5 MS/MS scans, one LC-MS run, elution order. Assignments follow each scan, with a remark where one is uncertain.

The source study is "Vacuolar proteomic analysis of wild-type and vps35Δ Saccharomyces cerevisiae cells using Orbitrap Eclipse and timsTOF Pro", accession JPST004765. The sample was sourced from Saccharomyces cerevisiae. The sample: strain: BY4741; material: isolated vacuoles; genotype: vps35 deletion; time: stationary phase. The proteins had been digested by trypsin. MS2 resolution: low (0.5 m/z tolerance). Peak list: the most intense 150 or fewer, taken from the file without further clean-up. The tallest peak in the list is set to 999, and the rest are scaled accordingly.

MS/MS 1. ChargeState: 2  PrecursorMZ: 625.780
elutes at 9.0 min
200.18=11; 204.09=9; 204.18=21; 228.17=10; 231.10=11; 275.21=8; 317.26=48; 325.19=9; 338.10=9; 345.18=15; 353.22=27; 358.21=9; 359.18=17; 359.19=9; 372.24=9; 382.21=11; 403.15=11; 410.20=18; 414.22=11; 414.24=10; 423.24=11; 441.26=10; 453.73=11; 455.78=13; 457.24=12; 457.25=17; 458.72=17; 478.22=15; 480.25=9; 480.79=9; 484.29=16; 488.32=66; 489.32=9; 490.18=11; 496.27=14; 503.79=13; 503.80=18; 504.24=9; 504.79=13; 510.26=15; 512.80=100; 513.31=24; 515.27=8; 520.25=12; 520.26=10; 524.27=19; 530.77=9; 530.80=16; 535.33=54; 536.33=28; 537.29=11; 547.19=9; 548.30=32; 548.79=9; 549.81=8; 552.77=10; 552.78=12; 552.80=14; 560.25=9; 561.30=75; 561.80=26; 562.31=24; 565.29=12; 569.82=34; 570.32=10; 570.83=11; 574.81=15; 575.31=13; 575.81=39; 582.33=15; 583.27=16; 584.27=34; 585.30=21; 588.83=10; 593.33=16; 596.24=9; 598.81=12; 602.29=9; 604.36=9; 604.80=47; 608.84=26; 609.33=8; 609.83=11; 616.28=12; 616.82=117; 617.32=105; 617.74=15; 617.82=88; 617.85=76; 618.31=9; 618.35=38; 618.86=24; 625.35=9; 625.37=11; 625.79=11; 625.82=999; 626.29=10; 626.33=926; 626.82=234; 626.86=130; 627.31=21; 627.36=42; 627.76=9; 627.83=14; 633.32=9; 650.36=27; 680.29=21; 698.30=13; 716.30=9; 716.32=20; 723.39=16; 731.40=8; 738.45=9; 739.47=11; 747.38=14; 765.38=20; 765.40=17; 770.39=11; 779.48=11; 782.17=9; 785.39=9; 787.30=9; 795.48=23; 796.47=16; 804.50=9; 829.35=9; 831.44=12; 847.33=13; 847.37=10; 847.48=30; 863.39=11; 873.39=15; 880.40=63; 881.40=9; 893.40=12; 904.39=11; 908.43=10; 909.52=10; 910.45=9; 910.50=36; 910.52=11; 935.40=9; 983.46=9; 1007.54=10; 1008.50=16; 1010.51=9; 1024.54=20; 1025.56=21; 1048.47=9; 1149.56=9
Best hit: [Delta:H(2)C(2)]-ESKDDDMSLGK
Match confidence: 85%
Not ruled out: -
Theoretical neutral mass: 1249.5496 Da
Organism: Saccharomyces cerevisiae
Ion assignments:
y2 +GK 204.18
y3 +L 317.26
y5 +MS 535.33
y6 +D 650.36
y7 +D 765.38
y8 +D 880.40
y9 +K 1008.50
b6 716.32
b7 +M 847.33
y6-NH3 633.32
y7-H2O 747.38
y8-NH3 863.39
b3-H2O 353.22
b5-H2O 583.27
b5-NH3 584.27
b6-H2O 698.30
b7-H2O 829.35
prec-H2O^2 616.82
y8 M+1 881.40

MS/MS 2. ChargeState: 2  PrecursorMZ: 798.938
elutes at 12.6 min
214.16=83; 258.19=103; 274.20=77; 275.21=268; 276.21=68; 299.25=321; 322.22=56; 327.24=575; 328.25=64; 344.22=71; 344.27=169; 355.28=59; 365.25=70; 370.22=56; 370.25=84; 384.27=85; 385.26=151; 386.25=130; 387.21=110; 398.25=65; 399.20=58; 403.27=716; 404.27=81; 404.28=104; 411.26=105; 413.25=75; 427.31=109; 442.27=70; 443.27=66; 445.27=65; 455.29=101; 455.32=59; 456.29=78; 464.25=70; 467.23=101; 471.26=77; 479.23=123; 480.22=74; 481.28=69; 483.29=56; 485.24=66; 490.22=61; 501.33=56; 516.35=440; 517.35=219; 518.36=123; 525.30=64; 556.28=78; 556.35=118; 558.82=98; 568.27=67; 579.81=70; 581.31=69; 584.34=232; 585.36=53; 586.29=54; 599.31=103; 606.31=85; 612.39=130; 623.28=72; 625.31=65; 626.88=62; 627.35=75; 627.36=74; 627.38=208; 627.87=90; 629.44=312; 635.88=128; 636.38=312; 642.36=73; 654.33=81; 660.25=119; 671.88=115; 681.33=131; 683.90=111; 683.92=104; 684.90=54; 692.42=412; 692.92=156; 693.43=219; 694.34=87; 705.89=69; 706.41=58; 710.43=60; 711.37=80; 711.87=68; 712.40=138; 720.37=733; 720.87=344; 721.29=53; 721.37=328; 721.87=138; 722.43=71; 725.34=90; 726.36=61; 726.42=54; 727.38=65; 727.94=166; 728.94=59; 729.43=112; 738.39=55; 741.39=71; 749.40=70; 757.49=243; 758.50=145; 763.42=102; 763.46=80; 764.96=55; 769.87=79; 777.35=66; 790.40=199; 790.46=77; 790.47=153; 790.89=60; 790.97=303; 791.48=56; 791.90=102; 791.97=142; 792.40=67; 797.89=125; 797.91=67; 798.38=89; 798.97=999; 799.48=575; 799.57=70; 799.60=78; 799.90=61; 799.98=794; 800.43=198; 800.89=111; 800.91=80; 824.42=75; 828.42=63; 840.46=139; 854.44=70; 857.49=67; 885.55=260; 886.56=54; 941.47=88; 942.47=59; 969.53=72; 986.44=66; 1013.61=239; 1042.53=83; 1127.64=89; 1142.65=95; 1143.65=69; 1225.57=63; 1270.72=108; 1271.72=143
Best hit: AAAIQEQQQLLQQK
Match confidence: 99%
Not ruled out: -
Chemical formula: C68H117N21O23
Theoretical neutral mass: 1595.8631 Da
Organism: Saccharomyces cerevisiae
Ion assignments:
y2 +QK 275.21
y3 +Q 403.27
y4 +L 516.35
y5 +L 629.44
y6 +Q 757.49
y7 +Q 885.55
y8 +Q 1013.61
y9 +E 1142.65
y10 +Q 1270.72
y11^2 +I 692.42
b3 +AAA 214.16
b4 +I 327.24
b5 +Q 455.29
b6 +E 584.34
b7 +Q 712.40
b8 +Q 840.46
y2-NH3 258.19
y3-H2O 385.26
y5-NH3 612.39
a4 299.25
a5 427.31
a6 556.35
y3 M+1 404.27
b6 M+1 585.36
y6 M+1 758.50
y7 M+1 886.56
y9 M+1 1143.65

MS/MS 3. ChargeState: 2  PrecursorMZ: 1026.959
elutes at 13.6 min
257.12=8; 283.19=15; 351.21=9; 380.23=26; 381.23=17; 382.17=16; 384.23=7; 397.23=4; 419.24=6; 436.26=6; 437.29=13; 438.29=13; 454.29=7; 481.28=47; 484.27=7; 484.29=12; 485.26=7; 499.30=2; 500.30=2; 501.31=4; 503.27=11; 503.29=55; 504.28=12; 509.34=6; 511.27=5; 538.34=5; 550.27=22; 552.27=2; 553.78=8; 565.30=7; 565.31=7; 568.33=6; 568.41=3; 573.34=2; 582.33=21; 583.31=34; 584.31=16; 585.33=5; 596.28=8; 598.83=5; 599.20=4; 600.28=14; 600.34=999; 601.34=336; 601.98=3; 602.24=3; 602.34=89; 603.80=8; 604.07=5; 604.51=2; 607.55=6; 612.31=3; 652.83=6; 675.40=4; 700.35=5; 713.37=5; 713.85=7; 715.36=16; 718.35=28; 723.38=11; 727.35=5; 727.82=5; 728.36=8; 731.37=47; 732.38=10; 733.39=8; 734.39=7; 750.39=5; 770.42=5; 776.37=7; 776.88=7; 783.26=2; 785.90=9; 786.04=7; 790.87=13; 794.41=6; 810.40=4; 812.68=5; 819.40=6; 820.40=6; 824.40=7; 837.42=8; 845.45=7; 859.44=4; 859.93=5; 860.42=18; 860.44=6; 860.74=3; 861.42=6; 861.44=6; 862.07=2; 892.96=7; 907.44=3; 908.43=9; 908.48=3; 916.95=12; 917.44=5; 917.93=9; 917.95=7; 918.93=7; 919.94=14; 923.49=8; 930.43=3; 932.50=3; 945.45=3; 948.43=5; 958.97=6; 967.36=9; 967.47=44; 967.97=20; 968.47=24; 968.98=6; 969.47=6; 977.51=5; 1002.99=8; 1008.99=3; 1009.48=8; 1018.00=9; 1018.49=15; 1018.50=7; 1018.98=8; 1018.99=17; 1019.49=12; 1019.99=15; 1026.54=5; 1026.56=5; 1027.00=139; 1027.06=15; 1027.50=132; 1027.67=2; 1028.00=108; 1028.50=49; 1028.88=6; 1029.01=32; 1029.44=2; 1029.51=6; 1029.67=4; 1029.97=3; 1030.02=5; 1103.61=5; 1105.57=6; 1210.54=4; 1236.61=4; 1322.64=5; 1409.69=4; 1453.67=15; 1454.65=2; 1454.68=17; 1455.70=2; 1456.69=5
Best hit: EDHPAPATESSSLMPPANTT
Match confidence: 90%
Not ruled out: -
Chemical formula: C85H133N23O34S
Theoretical neutral mass: 2051.9106 Da
Organism: Saccharomyces cerevisiae
Ion assignments:
y5 503.29
y6 +P 600.34
y7 +M 731.37
b5 550.27
b7 +PA 718.35
b19^2 967.47
y6-H2O 582.33
y6-NH3 583.31
y5 M+1 504.28
y6-NH3 M+1 584.31
y6 M+1 601.34
y7 M+1 732.38

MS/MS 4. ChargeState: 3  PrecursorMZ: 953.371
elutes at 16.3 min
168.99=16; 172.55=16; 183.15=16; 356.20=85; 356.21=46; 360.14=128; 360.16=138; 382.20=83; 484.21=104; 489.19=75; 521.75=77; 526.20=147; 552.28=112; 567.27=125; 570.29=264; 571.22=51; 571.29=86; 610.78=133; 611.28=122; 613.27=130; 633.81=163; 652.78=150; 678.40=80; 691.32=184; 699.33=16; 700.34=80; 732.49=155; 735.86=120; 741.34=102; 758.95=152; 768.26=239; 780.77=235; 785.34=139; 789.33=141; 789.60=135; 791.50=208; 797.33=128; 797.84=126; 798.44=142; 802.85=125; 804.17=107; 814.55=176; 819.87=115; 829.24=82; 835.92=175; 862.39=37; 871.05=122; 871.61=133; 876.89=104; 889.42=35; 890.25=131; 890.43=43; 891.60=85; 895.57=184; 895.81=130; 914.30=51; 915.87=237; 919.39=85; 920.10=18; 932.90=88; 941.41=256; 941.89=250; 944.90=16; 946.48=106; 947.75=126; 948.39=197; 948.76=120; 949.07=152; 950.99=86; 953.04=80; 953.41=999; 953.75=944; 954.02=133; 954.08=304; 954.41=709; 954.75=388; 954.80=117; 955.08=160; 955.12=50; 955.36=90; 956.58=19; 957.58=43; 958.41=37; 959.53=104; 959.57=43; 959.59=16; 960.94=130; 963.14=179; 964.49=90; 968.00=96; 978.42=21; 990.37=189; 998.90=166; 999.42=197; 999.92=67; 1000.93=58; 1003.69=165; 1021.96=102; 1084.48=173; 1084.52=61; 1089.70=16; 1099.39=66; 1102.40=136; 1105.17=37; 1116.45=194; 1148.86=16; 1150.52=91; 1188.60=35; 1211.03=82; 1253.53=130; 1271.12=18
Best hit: AMGDHTYLNFDDEENEDYEDVHAE
Match confidence: 99%
Not ruled out: -
Chemical formula: C120H164N30O50S
Theoretical neutral mass: 2857.0933 Da
Organism: Saccharomyces cerevisiae
Ion assignments:
y3 +HAE 356.20
y5 +DV 570.29
y6 +E 699.33
y7 +Y 862.39
y8^2 +D 489.19
y13^2 797.33
b6 613.27
b8 +YL 889.42
b10 +NF 1150.52
b14^2 819.87
b15^2 +N 876.89
b16^2 +E 941.41
b17^2 +D 998.90
y5 M+1 571.22

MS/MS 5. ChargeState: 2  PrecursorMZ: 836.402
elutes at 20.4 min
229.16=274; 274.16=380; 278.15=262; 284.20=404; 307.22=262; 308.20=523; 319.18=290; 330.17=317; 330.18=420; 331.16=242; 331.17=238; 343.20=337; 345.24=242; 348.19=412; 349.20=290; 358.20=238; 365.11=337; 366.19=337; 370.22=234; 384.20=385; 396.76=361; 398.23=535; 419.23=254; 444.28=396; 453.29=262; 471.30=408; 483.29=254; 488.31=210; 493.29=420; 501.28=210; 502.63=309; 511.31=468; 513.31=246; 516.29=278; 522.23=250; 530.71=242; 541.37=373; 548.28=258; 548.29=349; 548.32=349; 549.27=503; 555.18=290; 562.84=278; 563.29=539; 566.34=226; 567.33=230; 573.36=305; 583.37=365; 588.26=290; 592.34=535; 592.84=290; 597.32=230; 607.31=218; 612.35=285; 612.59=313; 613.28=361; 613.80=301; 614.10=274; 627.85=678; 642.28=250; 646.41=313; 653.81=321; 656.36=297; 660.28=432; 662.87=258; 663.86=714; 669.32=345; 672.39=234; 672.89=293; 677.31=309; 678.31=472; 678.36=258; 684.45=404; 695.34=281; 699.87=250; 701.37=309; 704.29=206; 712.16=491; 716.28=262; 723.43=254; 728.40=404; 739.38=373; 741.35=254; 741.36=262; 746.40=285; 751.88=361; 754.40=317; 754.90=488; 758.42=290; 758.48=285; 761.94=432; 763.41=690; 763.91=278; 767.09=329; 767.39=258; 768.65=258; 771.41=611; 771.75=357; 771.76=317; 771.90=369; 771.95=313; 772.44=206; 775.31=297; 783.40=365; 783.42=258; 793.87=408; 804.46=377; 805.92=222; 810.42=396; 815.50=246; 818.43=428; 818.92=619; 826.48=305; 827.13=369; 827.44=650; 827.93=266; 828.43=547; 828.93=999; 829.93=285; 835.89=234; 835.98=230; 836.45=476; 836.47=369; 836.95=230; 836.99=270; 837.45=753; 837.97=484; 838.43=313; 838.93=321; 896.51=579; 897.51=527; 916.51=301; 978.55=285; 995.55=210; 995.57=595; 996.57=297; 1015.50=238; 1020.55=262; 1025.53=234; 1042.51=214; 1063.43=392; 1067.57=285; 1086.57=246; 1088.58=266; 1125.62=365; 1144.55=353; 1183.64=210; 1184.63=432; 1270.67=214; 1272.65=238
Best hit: NPWLTGNLVEEANSQ
Match confidence: 60%
Not ruled out: -
Ion assignments:
y3 +NSQ 348.19
y4 +A 419.23
y5 +E 548.29
y6 +E 677.31
b3 +NPW 398.23
b4 +L 511.31
b5 +T 612.35
b6 +G 669.32
b7 +N 783.40
b8 +L 896.51
b9 +V 995.57
b9-NH3 978.55
a3 370.22
a4 483.29
prec-H2O^2 827.44
b9 M+1 996.57